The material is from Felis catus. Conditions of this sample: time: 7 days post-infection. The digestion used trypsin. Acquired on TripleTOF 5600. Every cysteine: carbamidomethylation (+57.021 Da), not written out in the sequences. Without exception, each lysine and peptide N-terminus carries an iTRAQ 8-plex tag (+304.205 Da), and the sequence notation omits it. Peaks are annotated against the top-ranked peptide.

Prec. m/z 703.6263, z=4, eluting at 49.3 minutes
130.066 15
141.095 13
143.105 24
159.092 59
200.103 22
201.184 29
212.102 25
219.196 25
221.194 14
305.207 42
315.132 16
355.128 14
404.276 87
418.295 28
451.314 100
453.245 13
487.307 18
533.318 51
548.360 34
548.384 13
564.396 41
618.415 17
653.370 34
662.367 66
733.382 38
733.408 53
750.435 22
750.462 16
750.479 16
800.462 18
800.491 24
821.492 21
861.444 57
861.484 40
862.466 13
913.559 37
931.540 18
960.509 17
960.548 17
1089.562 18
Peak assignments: 451.314 -> y1+; 564.396 -> y2+; 750.462 -> y4+; 821.492 -> y5+; 418.295 -> b1+; 533.318 -> b2+; 662.367 -> b3+; 733.408 -> b4+; 861.444 -> b5+; 960.509 -> b6+; 1089.562 -> b7+; 931.540 -> y6-H2O+
Possible peptides: {"IDEAQVEQDAQALFQAGELK": 0.99}
Formula: C109[13C]14H199N31[15N]2O41; Precursor error: -5.4 ppm; Backbone bonds with an ion: 11 of 19; Source protein: Annexin (ANXA5, A0ABI7XV86); Measured neutral mass: 2810.476 Da; Order taken from the database: Q8-Q15, G17-E18